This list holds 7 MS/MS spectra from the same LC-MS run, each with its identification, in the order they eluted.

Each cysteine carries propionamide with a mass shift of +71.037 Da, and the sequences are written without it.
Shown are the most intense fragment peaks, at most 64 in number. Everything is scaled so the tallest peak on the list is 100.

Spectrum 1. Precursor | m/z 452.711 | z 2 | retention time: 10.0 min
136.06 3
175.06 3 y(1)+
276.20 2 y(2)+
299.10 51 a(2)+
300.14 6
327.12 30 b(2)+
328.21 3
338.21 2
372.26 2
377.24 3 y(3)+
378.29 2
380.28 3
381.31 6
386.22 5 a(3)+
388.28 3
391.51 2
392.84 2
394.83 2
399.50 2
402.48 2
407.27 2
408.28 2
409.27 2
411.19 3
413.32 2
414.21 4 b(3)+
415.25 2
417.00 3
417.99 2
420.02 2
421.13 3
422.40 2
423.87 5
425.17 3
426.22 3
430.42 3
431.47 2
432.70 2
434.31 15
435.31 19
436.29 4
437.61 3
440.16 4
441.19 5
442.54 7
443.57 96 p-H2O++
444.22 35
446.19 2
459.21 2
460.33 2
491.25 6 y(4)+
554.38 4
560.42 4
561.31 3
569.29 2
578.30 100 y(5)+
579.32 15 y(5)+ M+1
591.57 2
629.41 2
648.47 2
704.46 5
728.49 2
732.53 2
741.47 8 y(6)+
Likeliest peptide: YYSNTTR, high, 99%
Formula: C39H57N11O14; Calculated mass: 903.4086 Da

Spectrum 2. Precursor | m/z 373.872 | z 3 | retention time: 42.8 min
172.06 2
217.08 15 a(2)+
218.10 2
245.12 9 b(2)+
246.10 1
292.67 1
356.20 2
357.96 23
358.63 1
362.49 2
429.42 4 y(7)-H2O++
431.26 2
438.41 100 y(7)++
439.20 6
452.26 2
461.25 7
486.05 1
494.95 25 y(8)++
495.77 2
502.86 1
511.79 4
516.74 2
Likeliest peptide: MLPAYIFHK, fairly high, 90%
Formula: C55H82N12O11S; Calculated mass: 1118.5947 Da

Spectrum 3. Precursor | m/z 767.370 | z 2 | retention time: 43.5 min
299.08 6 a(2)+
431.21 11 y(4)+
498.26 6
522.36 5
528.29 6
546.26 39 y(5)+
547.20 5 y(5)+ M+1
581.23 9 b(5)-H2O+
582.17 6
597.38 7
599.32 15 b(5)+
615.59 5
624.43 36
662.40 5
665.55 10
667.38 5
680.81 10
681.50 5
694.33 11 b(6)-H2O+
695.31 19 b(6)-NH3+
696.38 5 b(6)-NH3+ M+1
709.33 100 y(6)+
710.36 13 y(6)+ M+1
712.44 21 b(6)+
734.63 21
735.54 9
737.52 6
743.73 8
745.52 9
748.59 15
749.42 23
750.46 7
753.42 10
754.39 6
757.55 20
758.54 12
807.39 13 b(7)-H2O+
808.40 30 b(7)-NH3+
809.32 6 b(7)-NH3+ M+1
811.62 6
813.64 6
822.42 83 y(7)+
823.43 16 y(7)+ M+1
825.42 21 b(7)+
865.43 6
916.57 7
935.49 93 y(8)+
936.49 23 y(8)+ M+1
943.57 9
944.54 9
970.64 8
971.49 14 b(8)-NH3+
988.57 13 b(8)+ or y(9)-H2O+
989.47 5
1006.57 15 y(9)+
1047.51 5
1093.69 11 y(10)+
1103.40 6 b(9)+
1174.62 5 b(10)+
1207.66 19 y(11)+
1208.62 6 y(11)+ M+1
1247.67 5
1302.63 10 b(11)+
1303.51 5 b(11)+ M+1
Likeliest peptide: YYNSALLYDAQGR, high, 99%
Formula: C69H100N18O22; Calculated mass: 1532.7260 Da

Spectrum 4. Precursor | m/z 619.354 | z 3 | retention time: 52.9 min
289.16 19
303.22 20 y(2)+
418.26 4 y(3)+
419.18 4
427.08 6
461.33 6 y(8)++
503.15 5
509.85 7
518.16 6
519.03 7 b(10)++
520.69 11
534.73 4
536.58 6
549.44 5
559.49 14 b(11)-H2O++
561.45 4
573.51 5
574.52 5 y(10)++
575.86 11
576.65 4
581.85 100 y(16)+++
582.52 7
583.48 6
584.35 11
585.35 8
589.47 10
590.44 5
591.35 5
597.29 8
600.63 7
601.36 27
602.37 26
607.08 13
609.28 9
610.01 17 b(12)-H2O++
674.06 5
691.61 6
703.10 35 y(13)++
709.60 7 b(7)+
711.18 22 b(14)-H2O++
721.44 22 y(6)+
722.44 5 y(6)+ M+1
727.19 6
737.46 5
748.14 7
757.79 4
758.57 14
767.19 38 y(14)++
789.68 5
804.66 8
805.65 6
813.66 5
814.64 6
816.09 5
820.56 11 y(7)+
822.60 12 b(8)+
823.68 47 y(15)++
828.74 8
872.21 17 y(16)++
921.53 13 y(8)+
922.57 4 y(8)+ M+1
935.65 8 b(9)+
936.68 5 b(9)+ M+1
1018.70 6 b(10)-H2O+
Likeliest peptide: LPLQGTVLITVTDSDKR, high, 99%
Formula: C81H142N22O27; Calculated mass: 1855.0415 Da

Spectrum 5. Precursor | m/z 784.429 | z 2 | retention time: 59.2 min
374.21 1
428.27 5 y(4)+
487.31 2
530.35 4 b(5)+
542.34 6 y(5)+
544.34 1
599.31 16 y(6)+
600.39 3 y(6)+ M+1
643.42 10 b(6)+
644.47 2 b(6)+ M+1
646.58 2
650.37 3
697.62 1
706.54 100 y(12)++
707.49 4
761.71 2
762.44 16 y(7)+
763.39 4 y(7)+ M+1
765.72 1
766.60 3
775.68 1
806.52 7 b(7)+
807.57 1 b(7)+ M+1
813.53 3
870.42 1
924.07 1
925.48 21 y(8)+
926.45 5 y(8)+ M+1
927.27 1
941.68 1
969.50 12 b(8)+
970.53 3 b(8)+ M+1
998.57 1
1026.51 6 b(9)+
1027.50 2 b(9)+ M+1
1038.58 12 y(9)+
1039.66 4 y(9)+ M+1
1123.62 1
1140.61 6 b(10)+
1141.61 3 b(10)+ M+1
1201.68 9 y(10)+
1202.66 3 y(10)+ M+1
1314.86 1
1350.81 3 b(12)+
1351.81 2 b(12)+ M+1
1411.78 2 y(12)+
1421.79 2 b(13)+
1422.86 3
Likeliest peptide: GVPIYLYYGNPIAK, high, 99%
Formula: C77H114N16O19; Calculated mass: 1566.8446 Da

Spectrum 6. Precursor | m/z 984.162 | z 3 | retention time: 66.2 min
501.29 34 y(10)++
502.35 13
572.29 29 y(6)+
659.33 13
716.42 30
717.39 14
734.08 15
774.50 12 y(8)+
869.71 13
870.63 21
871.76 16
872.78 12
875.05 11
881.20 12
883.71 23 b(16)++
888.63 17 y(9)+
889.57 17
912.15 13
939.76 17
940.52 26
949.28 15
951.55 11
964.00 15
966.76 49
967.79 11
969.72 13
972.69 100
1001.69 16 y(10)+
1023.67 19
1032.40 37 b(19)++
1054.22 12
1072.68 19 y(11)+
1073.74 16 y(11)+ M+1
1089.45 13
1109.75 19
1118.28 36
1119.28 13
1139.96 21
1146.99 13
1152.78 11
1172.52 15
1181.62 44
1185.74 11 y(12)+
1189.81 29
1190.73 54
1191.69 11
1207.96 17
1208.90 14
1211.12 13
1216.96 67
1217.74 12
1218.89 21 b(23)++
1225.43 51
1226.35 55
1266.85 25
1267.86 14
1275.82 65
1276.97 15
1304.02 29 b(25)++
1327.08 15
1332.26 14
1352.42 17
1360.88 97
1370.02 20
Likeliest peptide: EAVVSYEDKEGPQEGFLALNTTGLGLGR, fairly high, 90%
Formula: C129H204N34O45; Calculated mass: 2949.4720 Da

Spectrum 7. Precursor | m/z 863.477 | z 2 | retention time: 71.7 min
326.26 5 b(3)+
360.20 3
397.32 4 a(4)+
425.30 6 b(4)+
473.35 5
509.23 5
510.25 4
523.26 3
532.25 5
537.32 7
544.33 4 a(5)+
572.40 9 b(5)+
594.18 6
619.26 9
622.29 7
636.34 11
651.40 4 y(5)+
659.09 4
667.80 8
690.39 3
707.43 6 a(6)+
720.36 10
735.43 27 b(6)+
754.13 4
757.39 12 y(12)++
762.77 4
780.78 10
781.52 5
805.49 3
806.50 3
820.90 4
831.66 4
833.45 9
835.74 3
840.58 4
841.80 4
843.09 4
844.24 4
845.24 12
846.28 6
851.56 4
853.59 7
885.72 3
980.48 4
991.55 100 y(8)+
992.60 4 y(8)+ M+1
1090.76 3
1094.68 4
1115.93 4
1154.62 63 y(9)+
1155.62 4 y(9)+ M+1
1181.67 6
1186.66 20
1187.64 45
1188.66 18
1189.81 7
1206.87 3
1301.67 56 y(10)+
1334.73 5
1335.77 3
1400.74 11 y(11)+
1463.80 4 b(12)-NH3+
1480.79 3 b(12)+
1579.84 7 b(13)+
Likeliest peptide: LVLVFYPQDYELVK, high, 99%
Formula: C85H128N16O22; Calculated mass: 1724.9389 Da

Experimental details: Conditions of this sample: run type: fraction series; organism: Methanosaeta and Candidatus Velamenicoccus archaeovorus (enrichment culture); material: cells; medium: methanogenic medium with limonene as carbon source; extract: 10 000 S pellet (10kS cells); fraction: gel slice 04. Peptides were produced with trypsin as the protease. Instrument: LTQ Orbitrap Velos; fragmentation: CID. MS2 resolution: low (0.5 m/z tolerance).